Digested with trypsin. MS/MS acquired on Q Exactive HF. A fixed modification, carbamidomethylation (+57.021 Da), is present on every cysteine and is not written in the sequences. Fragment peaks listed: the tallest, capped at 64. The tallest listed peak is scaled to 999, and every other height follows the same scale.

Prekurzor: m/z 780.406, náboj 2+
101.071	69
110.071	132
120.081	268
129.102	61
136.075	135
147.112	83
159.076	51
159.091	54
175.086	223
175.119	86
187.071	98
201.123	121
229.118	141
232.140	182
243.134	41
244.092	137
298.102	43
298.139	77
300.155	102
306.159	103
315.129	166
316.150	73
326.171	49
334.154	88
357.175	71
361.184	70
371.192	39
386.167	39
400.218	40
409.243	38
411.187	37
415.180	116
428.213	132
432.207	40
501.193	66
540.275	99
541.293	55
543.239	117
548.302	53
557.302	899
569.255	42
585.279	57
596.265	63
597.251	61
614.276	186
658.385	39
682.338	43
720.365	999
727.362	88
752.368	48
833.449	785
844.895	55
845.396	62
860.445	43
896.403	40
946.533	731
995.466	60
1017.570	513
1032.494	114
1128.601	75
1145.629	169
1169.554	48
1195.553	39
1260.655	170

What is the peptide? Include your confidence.
ADIDQALLYPVEGR (0.99)

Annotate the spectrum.
- 175.119: y1
- 232.140: y2
- 361.184: y3
- 557.302: y5
- 720.365: y6
- 833.449: y7
- 946.533: y8
- 1017.570: y9
- 1145.629: y10
- 1260.655: y11
- 187.071: b2
- 300.155: b3
- 415.180: b4
- 543.239: b5
- 614.276: b6
- 727.362: b7
- 540.275: y5-NH3
- 1128.601: y10-NH3
- 596.265: b6-H2O
- 597.251: b6-NH3
- 159.076: a2
- 201.123: int(DI-CO)
- 229.118: int(DI)
- 244.092: int(DQ)
- 315.129: int(DQA)
- 326.171: int(PVE)
- 357.175: int(IDQ)
- 428.213: int(IDQA)
- 101.071: imm(Q)
- 136.075: imm(Y)

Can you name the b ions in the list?
b2, b3, b4, b5, b6 and b7.

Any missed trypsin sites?
None.

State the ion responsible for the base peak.
The identity of the m/z 720.365 peak is y6: the last 6 residues (YPVEGR), charge 1+.